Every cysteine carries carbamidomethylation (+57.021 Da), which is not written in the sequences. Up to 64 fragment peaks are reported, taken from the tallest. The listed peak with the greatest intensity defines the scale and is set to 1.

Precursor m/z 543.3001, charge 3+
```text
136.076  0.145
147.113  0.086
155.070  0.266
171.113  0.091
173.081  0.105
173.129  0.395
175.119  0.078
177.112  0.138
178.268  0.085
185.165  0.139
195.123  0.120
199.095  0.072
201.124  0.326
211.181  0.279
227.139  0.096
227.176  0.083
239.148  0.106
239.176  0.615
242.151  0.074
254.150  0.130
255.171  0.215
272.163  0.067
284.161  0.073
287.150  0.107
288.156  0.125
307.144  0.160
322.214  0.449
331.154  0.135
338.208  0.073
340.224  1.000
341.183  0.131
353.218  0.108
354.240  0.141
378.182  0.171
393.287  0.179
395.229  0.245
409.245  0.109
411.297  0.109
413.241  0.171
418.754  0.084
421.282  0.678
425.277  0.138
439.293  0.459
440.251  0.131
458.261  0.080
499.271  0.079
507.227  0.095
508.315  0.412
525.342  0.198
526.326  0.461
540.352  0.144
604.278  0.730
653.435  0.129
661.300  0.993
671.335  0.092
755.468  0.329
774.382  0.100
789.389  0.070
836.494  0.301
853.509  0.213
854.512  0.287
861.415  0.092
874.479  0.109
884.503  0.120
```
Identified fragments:
y1 +K 147.113
y2 +C 307.144
y3 +A 378.182
y4 +E 507.227
y5 +P 604.278
y6 +G 661.300
y6^2 331.154
y7 +L 774.382
y8 +S 861.415
b5 540.352
b6 +L 653.435
b8 +NS 854.512
b8-H2O 836.494
b8-H2O^2 418.754
Candidate: KLGLQLNSLGPEACK
Estimated confidence: 99%
Alternative assignments: n/a
Mods: only the fixed ones
Chemical formula: C70H122N20O22S
Calculated monoisotopic mass: 1626.8763 Da
Precursor error: +1.3 ppm
Share of listed intensity explained: 26%
Bond coverage: 10 of 14
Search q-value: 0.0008

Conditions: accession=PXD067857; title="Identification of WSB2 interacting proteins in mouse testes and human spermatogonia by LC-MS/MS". The study's record names Homo sapiens and Mus musculus. Conditions of this sample: material: spermatogonia cell line lysate; treatment: anti-WSB2 pull-down. The peptides result from digestion with trypsin. Run on Orbitrap Fusion Lumos. Charge deconvolution was applied to those fragments whose charge was readable.